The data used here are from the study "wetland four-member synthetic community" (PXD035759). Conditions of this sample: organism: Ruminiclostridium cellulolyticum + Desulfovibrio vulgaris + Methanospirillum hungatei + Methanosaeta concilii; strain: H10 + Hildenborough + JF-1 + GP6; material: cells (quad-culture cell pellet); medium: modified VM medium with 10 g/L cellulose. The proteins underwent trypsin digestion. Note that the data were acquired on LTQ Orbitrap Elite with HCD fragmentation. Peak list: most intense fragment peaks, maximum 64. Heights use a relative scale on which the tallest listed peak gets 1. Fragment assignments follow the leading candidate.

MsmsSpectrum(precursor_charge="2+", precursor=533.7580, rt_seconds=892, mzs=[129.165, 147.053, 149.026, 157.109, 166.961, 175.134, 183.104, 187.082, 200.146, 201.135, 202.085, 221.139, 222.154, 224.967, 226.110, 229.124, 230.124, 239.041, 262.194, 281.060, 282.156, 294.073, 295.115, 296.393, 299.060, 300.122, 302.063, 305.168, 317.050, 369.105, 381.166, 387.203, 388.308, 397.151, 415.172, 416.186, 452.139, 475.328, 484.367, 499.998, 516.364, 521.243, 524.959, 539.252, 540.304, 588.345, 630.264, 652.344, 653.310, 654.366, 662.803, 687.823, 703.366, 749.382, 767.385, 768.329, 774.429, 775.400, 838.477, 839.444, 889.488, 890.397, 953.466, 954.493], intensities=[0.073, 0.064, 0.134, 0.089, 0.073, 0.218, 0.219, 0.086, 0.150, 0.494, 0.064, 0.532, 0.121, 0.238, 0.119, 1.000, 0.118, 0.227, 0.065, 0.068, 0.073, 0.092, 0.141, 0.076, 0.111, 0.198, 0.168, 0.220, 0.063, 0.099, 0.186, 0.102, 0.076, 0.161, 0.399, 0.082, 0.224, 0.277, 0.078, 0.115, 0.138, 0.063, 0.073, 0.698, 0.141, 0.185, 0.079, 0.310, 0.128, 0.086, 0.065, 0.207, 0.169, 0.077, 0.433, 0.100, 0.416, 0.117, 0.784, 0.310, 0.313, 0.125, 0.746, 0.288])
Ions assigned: y3 at 381.166, y5 at 539.252, y6 at 652.344, y7 at 767.385, y9 at 953.466, b2 at 229.124, b4 at 415.172, y5-H2O at 521.243, y6-CH4SO at 588.345, y7-CH4SO at 703.366, y7-H2O at 749.382, b3-H2O at 282.156, b2 iso1 at 230.124
Candidate: IDADISASM(+15.99)K (99%)
Modified residues: oxidation on M9
Chemical formula: C43H75N11O18S
Error: +0.2 ppm
Share of listed intensity explained: 34%
Bonds covered: 6 of 9
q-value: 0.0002
Protein match: Heat shock protein Hsp90 (Ccel_0492, B8I6I2)
Observed mass: 1065.501 Da